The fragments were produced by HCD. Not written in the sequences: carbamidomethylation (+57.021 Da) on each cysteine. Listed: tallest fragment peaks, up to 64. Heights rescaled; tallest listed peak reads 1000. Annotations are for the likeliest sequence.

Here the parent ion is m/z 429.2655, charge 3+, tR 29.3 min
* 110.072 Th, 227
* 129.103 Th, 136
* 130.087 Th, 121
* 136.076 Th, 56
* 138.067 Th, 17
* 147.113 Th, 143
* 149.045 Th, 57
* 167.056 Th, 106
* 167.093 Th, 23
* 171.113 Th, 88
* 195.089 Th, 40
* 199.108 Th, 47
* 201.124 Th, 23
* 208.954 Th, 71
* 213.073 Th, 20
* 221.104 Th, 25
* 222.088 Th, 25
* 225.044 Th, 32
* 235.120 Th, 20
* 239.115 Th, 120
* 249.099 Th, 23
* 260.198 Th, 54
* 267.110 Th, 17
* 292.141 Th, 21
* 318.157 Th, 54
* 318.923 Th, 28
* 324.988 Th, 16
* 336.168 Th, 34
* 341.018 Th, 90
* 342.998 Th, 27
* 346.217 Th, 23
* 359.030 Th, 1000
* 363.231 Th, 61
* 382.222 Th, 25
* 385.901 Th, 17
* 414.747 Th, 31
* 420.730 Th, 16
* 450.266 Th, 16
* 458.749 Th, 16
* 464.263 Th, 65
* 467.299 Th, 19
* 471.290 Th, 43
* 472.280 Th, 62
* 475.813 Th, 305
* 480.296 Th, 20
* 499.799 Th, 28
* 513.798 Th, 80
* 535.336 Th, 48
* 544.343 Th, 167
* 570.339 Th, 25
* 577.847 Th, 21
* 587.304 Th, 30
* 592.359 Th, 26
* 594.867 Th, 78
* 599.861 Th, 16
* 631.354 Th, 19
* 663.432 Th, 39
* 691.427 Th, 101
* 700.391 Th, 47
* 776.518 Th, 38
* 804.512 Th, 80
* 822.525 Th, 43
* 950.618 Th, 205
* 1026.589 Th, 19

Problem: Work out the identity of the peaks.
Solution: 147.113 -> y1, 260.198 -> y2, 950.618 -> y8, 475.813 -> y8²⁺, 544.343 -> y9²⁺, 363.231 -> y9³⁺, 594.867 -> y10²⁺, 199.108 -> b2, 336.168 -> b3, 464.263 -> b8²⁺, 1026.589 -> b9, 513.798 -> b9²⁺, 570.339 -> b10²⁺, 129.103 -> y1-H2O, 130.087 -> y1-NH3, 467.299 -> y8-NH3²⁺, 318.157 -> b3-H2O, 171.113 -> a2, 382.222 -> internal-PQR, 592.359 -> internal-PQRPL, 691.427 -> internal-PQRPLV, 110.072 -> immonium H

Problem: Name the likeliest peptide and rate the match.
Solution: PTHPQRPLVLK
Estimated confidence: almost certain, 99%